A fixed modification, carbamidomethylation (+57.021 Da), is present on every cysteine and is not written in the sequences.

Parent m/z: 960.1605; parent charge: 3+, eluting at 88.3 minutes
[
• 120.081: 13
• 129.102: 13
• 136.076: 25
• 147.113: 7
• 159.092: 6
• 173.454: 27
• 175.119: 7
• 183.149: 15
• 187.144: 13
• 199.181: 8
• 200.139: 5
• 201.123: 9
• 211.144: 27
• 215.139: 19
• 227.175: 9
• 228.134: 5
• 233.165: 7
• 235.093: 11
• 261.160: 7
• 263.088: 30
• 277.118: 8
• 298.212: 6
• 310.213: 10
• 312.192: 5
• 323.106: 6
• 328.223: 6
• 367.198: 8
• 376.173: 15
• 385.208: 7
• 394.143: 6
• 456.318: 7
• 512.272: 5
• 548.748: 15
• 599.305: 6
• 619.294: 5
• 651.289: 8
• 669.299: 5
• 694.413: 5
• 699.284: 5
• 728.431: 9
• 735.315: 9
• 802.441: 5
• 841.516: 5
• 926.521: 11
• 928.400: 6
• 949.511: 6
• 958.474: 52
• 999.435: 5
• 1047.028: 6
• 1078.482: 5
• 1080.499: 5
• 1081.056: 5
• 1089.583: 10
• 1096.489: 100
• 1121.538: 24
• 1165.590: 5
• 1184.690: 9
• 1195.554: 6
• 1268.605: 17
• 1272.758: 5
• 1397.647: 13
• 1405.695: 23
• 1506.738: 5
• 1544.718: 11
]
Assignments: [(175.12, "y1"), (669.30, "y4"), (928.40, "y6"), (999.44, "y7"), (1096.49, "y8"), (548.75, "y8²⁺"), (1195.55, "y9"), (1405.70, "y11"), (1506.74, "y12"), (215.14, "b2"), (328.22, "b3"), (926.52, "b9"), (1089.58, "b10"), (651.29, "y4-H2O"), (376.17, "y5-NH3²⁺"), (1078.48, "y8-H2O"), (310.21, "b3-H2O"), (187.14, "a2"), (312.19, "int TPL"), (385.21, "int PSVT"), (512.27, "int PDSLV"), (136.08, "imm(Y)"), (159.09, "imm(W)")]
Peptide candidates:
* TLISPDSLVYPSVTPLVPACVW(ox)YER (leaning, 70%)
* something else (doubtful, 30%)

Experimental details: The study covers Sulfurospirillum multivorans and Sulfurospirillum cavolei NBRC 109482. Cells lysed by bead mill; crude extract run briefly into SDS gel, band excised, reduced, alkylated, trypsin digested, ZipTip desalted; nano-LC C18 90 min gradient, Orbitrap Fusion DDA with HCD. Digestion enzyme: trypsin. Instrument: Orbitrap Fusion, HCD.